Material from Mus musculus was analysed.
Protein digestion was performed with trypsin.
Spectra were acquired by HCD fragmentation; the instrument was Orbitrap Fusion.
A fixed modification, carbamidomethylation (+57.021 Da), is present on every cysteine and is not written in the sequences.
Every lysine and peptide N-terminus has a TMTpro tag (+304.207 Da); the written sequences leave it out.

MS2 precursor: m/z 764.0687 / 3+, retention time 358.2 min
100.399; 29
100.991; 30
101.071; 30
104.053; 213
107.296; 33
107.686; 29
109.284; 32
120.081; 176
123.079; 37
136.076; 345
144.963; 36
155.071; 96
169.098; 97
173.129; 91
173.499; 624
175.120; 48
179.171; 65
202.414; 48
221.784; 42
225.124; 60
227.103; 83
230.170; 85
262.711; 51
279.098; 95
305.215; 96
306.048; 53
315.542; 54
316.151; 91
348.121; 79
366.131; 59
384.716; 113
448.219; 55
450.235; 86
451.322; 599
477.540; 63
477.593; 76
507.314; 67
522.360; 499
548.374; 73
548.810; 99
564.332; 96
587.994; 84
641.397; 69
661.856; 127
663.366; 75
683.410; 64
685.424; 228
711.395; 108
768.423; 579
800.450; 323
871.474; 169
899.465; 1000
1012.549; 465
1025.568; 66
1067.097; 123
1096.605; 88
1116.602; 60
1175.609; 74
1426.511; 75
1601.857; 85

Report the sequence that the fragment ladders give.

The precursor m/z of 764.0687 at charge 3+ translates to a neutral mass of 2289.184 Da.

The y ions, taken from the C-terminus, build up from water plus a proton (19.018):
y1 451.322: +432.304 = K(+304.21)
y2 522.360: +71.038 = A
y3 685.424: +163.064 = Y
y4 800.450: +115.026 = D
Taking the last y ion from MH+ leaves 1489.74 = an unassigned stretch

Start at 1.007 (a proton) and follow the b series from the N-terminus:
b2 507.314: +506.307 = maybe T + T, after taking off the terminal +304.21
b3 564.332: +57.018 = G
b4 711.395: +147.063 = F
b5 768.423: +57.028 = G
b6 899.465: +131.042 = M
b7 1012.549: +113.084 = L/I
b8 1175.609: +163.060 = Y

Across the two ladders, b 1175.609 to the complement of y 800.450: 315.14 = perhaps E + W (order unknown)

Partial sequence: <506.307>GFGMLY<315.14>DYAK. I and L are not distinguished.

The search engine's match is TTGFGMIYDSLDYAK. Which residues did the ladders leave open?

The gap of 506.307 is [TMTpro]-TT, calculated 506.303.
The gap of 315.14 is DSL, calculated 315.143.
Total: 2289.185 Da calculated, 2289.184 Da from the precursor.

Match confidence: almost certain, 99%
Peaks accounted for: immonium M (104.053); immonium F (120.081); immonium Y (136.076); YD internal (279.098); cleaved tag (305.215); DSL internal (316.151); YDS-18 internal (348.121); YDS internal (366.131); y(1) (451.322); b(2) (507.314); y(2) (522.360); b(3) (564.332); a(4) (683.410); y(3) (685.424); b(4) (711.395); b(5) (768.423); y(4) (800.450); a(6) (871.474); b(6) (899.465); b(7) (1012.549); b(8) (1175.609)